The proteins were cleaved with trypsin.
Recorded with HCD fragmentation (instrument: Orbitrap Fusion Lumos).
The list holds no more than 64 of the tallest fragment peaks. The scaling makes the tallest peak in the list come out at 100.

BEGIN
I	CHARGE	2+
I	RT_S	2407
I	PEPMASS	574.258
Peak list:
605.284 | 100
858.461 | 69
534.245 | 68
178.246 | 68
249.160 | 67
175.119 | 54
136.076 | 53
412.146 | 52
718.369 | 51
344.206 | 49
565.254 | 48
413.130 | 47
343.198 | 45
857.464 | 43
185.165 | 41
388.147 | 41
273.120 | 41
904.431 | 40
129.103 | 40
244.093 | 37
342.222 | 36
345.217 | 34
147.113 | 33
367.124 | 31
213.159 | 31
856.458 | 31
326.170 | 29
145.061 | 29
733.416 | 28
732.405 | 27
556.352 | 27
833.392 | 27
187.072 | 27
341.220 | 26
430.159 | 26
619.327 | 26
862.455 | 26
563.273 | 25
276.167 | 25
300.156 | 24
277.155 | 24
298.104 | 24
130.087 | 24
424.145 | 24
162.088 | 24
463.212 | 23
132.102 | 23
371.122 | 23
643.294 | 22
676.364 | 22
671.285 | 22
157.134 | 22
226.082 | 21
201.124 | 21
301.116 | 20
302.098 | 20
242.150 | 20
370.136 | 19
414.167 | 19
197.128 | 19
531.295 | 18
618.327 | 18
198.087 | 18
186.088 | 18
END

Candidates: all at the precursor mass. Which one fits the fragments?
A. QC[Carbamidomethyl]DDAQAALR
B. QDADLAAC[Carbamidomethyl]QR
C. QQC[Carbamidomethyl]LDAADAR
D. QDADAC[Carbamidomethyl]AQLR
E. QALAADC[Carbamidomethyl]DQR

B, namely QDADLAAC[Carbamidomethyl]QR.

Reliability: good
Peak identities: 175.119: y1; 463.212: y3; 534.245: y4; 605.284: y5; 718.369: y6; 833.392: y7; 904.431: y8; 244.093: b2; 430.159: b4; 226.082: b2-H2O; 298.104: b3-NH3; 412.146: b4-H2O; 413.130: b4-NH3; 565.254: prec-H2O++; 300.156: int(ADL); 302.098: int(DAD)